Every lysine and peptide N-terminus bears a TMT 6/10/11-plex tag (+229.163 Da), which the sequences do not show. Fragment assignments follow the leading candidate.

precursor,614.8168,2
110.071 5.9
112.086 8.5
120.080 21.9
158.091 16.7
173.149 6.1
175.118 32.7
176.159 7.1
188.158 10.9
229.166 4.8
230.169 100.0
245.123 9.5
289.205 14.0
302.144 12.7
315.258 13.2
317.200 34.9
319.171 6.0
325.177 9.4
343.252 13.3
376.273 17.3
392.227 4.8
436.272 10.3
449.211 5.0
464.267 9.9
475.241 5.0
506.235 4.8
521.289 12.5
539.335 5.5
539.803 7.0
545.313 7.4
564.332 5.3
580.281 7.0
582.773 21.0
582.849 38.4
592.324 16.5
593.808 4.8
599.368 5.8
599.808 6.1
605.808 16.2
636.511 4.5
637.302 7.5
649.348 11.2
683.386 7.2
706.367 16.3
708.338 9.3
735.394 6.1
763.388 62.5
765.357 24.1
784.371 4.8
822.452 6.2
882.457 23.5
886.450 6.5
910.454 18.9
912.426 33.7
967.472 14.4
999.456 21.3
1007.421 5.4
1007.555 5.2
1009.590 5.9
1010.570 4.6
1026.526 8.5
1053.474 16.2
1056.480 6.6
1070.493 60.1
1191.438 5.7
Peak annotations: y1 +R 175.12, y3 +GS 319.17, y6 +GGF 580.28, y7 +G 637.30, y8 +A 708.34, y9 +G 765.36, y10 +F 912.43, b1 +S 317.20, b2 +F 464.27, b3 +G 521.29, b4 +A 592.32, b5 +G 649.35, b6 +G 706.37, b7 +G 763.39, b8 +F 910.45, b9 +G 967.47, y1-NH3 158.09, y2-NH3 245.12, y3-NH3 302.14, y4-NH3 449.21, y5-NH3 506.24, a1 289.21, a2 436.27, a4 564.33, a7 735.39, a8 882.46, parent-H2O++ 605.81, immonium R-NH3 112.09, immonium F 120.08, whole tag 230.17
Peptide matches:
  SFGAGGGFGSR [confident]
Formula: C51[13C]4H82N15[15N]O16; Theoretical neutral mass: 1227.6199 Da; Precursor mass error: -0.7 ppm; Backbone bonds with an ion: 10 of 10; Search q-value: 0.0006; Source protein: Keratin, type II cytoskeletal 1 (KRT1, P04264); Taxon: Homo sapiens; Observed mass: 1227.619 Da; Residues whose order the peaks leave open: none

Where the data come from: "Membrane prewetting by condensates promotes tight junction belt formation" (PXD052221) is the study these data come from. Origin (species): Canis lupus familiaris. Sample conditions: strain: MDCK-II. Enzyme used for proteolysis: trypsin. Analysis was carried out on Orbitrap Fusion Lumos.